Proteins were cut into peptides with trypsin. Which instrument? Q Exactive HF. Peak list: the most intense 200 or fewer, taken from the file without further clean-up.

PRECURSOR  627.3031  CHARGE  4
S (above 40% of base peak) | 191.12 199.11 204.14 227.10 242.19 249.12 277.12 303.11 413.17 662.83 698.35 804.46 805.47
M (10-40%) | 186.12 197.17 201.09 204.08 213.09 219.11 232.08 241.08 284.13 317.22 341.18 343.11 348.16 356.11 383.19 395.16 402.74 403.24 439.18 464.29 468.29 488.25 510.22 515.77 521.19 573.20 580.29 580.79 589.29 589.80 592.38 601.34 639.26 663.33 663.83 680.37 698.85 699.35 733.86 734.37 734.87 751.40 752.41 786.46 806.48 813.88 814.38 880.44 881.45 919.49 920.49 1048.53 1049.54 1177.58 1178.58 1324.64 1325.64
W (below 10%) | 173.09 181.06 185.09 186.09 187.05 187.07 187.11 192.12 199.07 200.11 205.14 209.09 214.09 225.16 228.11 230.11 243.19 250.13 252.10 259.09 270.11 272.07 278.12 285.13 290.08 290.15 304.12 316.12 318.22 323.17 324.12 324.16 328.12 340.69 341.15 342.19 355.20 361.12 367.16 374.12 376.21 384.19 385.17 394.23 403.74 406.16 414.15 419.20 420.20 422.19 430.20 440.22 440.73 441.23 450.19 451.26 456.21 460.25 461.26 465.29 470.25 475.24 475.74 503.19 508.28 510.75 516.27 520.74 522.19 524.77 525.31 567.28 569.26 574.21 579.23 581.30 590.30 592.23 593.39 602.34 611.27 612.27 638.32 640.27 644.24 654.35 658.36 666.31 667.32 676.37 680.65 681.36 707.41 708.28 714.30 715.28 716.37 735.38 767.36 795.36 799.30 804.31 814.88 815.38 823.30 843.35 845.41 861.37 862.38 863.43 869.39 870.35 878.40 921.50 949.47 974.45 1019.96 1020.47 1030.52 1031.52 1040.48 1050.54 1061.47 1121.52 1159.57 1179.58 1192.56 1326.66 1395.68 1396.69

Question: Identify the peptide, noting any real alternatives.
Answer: LKPEPDAQ[+0.9840]C[+57.0215]AAFQ[+0.9840]EDPDKFLGK 0.99

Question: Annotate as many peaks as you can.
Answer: y2 204.14 | y3 317.22 | y4 464.29 | y5 592.38 | y6 707.41 | y7 804.46 | y7^2 402.74 | y8 919.49 | y8^2 460.25 | y9 1048.53 | y9^2 524.77 | y10 1177.58 | y10^2 589.29 | y11 1324.64 | y11^2 662.83 | y12 1395.68 | y12^2 698.35 | y13^2 733.86 | y14^2 813.88 | y15^2 878.40 | y18^2 1019.96 | b2 242.19 | b4 468.29 | b6 680.37 | b6^2 340.69 | b7 751.40 | b7^2 376.21 | b8 880.44 | b9 1040.48 | b9^2 520.74 | y2-18 186.12 | y2-17 187.11 | y7-18 786.46 | y7-17^2 394.23 | y9-18 1030.52 | y9-18^2 515.77 | y10-18 1159.57 | y10-18^2 580.29 | y15-18^2 869.39 | b2-17 225.16 | b4-17 451.26 | b7-17 734.37 | b8-17 863.43 | b15-17^2 843.35 | internal AQ[+0.9840]-28 173.09 | internal PD-28 185.09 | internal DA 187.07 | internal AF-28 191.12 | internal PE-28 199.11 | internal AQ[+0.9840] 201.09 | internal C[+57.0215]A-28 204.08 | internal PE-18 209.09 | internal PD 213.09 | internal AF 219.11 | internal PE 227.10 | internal C[+57.0215]A 232.08 | internal Q[+0.9840]E-18 241.08 | internal FQ[+0.9840]-28 249.12 | internal Q[+0.9840]E 259.09 | internal FQ[+0.9840] 277.12 | internal PDA 284.13 | internal Q[+0.9840]C[+57.0215] 290.08 | internal AAF 290.15 | internal C[+57.0215]AA 303.11 | internal DAQ[+0.9840] 316.12 | internal PEP 324.16 | internal DPD 328.12 | internal PDK 341.18 | internal AFQ[+0.9840] 348.16 | internal KPE 355.20 | internal Q[+0.9840]ED-18 356.11 | internal AQ[+0.9840]C[+57.0215] 361.12 | internal Q[+0.9840]ED 374.12 | internal FQ[+0.9840]E 406.16 | internal EPDA 413.17 | internal AAFQ[+0.9840] 419.20 | internal PEPD 439.18 | internal C[+57.0215]AAF 450.19 | internal DPDK 456.21 | internal PDKF 488.25 | internal PEPDA 510.22 | internal FQ[+0.9840]ED 521.19 | internal PDAQ[+0.9840]C[+57.0215] 573.20 | internal PDKFL 601.34 | internal PEPDAQ[+0.9840] 639.26 | internal PDAQ[+0.9840]C[+57.0215]A 644.24 | internal PDKFLG 658.36 | internal AF-28 iso1 192.12 | internal PE-28 iso1 200.11 | y2 iso1 205.14 | internal PD iso1 214.09 | internal PE iso1 228.11 | b2 iso1 243.19 | internal FQ[+0.9840]-28 iso1 250.13 | internal FQ[+0.9840] iso1 278.12 | internal PDA iso1 285.13 | internal C[+57.0215]AA iso1 304.12 | y3 iso1 318.22 | internal PDK iso1 342.19 | y7^2 iso1 403.24 | y7^2 iso2 403.74 | y4 iso1 465.29 | y9-18^2 iso1 516.27 | internal FQ[+0.9840]ED iso1 522.19 | internal PDAQ[+0.9840]C[+57.0215] iso1 574.21 | y10-18^2 iso1 580.79 | y10-18^2 iso2 581.30 | y10^2 iso1 589.80 | y10^2 iso2 590.30 | y5 iso1 593.39 | internal PDKFL iso1 602.34 | internal PEPDAQ[+0.9840] iso1 640.27 | y12^2 iso1 698.85 | y12^2 iso2 699.35 | b7-17 iso1 735.38 | b7 iso1 752.41 | y7 iso1 805.47 | y7 iso2 806.48 | y14^2 iso1 814.38 | y14^2 iso2 814.88 | b8 iso1 881.45 | y8 iso1 920.49 | y8 iso2 921.50 | y18^2 iso1 1020.47 | y9 iso1 1049.54 | y9 iso2 1050.54 | y10 iso1 1178.58 | y11 iso1 1325.64 | y12 iso1 1396.69

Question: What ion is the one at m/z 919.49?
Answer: The peak at m/z 919.49 is assigned to y8, which represents the last 8 residues (DPDKFLGK), charge 1+.

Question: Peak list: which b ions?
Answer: b2, b4, b6, b7, b8 and b9.